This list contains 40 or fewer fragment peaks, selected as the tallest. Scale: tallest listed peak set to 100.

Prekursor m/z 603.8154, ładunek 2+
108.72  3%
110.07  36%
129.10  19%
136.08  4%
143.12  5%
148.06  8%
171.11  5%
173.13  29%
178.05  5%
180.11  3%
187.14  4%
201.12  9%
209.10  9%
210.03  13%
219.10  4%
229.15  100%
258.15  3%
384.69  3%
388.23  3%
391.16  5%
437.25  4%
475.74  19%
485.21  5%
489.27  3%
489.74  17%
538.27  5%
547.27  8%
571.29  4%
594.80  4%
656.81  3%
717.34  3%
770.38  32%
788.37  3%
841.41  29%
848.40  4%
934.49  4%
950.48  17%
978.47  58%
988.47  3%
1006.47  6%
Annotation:
229.15	y2
437.25	y4
171.11	b2
770.38	b8
841.41	b9
978.47	b10
489.74	b10++
538.27	b11++
143.12	a2
950.48	a10
209.10	internal AH
110.07	imm(H)
Possible identities: {"AVAAREGDAHPL": "fairly confident, 90%"}
Elemental formula: C51H83N17O17
Precursor error: +0.8 ppm
Intensity explained: 63%
Protein match: Large ribosomal subunit protein uL2m (MRPL2, Q5T653)
Position in protein: 173-184
Observed mass: 1205.616 Da
Termini: one end was not made by the enzyme

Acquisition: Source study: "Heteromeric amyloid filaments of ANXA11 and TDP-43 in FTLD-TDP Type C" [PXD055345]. The analysed material came from Homo sapiens. Cleavage enzyme: chymotrypsin. MS/MS on Q Exactive Plus, fragmentation by HCD.